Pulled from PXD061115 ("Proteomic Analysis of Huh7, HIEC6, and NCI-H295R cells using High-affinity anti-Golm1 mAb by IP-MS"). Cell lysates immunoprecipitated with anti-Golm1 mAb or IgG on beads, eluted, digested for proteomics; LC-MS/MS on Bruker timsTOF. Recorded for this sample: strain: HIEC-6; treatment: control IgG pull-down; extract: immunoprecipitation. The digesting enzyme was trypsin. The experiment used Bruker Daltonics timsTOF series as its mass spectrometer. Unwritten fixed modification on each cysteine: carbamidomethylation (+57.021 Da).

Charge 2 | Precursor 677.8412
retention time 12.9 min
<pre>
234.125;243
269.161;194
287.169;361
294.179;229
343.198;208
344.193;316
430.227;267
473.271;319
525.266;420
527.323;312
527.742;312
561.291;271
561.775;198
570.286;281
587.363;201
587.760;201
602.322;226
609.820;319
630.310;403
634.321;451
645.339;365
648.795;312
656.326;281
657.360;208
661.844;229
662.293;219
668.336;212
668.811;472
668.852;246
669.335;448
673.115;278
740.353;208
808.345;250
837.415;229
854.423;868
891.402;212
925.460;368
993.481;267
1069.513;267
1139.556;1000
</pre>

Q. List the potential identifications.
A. SKAE[Methyl]AESLYQSK [0.90]

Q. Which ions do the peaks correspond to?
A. b3-H2O 269.16, b3 287.17, int(KAE[Methyl]) 343.20, y3-H2O 344.19, b4 430.23, y4 525.27, y10-NH3++ 561.78, y10++ 570.29, b6 630.31, y11++ 634.32, precursor-H2O++ 668.85, precursor-NH3++ 669.34, y7 854.42, y8 925.46, b9 993.48, y10 1139.56

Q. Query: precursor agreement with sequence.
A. The calculated m/z is 677.8461, so the error is -7.2 ppm.